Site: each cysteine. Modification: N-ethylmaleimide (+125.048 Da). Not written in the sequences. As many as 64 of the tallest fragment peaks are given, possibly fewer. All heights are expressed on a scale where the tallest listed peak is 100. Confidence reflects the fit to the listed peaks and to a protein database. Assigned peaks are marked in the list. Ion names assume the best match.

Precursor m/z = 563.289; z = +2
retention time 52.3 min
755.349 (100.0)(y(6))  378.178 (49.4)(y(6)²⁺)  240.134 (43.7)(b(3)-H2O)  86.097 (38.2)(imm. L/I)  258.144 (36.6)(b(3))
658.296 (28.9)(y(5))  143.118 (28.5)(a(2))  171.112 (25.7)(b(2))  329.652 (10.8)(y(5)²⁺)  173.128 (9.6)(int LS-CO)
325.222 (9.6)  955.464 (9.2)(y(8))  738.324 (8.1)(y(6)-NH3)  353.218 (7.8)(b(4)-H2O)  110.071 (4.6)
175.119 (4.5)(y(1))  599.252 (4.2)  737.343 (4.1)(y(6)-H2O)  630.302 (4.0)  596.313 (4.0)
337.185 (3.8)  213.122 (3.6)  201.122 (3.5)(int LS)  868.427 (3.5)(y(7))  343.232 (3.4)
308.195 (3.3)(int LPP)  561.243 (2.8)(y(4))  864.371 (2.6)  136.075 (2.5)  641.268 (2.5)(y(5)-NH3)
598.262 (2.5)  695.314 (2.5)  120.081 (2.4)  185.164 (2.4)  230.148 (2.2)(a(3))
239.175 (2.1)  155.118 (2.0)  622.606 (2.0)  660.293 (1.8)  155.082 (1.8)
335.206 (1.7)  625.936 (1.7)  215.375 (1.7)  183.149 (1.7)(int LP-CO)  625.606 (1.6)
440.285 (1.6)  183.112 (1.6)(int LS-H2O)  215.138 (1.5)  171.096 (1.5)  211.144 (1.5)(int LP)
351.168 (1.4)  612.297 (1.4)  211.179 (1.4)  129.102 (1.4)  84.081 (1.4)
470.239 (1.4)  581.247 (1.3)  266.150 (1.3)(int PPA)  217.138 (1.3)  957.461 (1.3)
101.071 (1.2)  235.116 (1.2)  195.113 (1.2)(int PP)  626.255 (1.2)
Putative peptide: GLSLPPACSR
Certainty: very high, 99%
Modified residues: only the fixed ones
Monoisotopic mass: 1124.5648 Da
Share of listed intensity explained: 83%
Backbone bonds with an ion: 6 of 9
Measured neutral mass: 1124.563 Da
Order not fixed by the main ion series: G1-L2, A7-S9

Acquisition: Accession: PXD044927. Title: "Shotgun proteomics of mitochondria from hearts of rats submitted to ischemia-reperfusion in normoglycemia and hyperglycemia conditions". The biological source of the sample is Rattus norvegicus. Sample conditions: material: cardiac mitochondria; treatment: ex vivo ischemia-reperfusion; medium: hyperglycemic Krebs-Henseleit buffer. Protease for the digest: trypsin. The measurements were made on Q Exactive HF.